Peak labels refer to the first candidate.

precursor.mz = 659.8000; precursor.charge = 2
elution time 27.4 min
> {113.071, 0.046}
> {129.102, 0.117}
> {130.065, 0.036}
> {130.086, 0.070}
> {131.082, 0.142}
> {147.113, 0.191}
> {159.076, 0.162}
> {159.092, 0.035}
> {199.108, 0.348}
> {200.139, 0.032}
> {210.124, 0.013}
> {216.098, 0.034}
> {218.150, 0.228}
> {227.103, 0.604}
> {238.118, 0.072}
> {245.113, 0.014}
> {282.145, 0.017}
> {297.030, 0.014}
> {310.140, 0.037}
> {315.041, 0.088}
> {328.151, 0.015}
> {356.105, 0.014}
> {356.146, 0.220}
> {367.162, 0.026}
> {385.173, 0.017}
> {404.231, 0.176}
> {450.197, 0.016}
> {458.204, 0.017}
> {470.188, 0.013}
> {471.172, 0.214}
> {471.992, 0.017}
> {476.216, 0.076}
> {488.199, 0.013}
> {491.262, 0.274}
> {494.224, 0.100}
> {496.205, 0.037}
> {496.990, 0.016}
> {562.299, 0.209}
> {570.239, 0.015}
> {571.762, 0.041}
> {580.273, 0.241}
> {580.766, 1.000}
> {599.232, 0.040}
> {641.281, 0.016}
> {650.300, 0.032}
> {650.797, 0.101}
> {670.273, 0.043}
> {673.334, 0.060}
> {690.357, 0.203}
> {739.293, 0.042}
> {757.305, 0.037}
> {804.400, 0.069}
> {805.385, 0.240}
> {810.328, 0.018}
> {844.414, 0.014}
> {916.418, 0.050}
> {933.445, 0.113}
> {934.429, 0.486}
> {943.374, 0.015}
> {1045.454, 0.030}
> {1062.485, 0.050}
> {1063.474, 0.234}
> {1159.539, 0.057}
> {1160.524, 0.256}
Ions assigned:
- 147.11: y1 +K
- 218.15: y2 +A
- 404.23: y3 +W
- 491.26: y4 +S
- 562.30: y5 +A
- 690.36: y6 +Q
- 805.39: y7 +N(deam)
- 934.43: y8 +E
- 1063.47: y9 +E
- 1160.52: y10 +P
- 580.77: y10++
- 159.08: b2 +GT
- 385.17: b4 +PE
- 757.31: b7 +EN(deam)Q
- 129.10: y1-H2O
- 130.09: y1-NH3
- 200.14: y2-H2O
- 673.33: y6-NH3
- 916.42: y8-H2O
- 1045.45: y9-H2O
- 571.76: y10-H2O++
- 238.12: b3-H2O
- 367.16: b4-H2O
- 496.21: b5-H2O
- 739.29: b7-H2O
- 810.33: b8-H2O
- 131.08: a2
- 650.80: p-H2O++
- 199.11: int. TP
- 227.10: int. PE
- 310.14: int. TPE-H2O
- 328.15: int. TPE
- 356.15: int. PEE
- 471.17: int. PEEN(deam)
- 599.23: int. PEEN(deam)Q
- 670.27: int. PEEN(deam)QA
- 159.09: imm(W)
Hits:
  GTPEEN(deam)QASWAK | 0.98
Elemental formula: C56H83N15O22
Mass error: +1.3 ppm
Intensity explained: 84%
From protein: Jupiter microtubule associated homolog 1 (JPT1, Q9UK76)
Taxon: Homo sapiens
Neutral mass: 1317.585 Da
Residues the ladder does not order: G1-T2

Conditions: Organism(s): Homo sapiens. Fragmentation technique: HCD.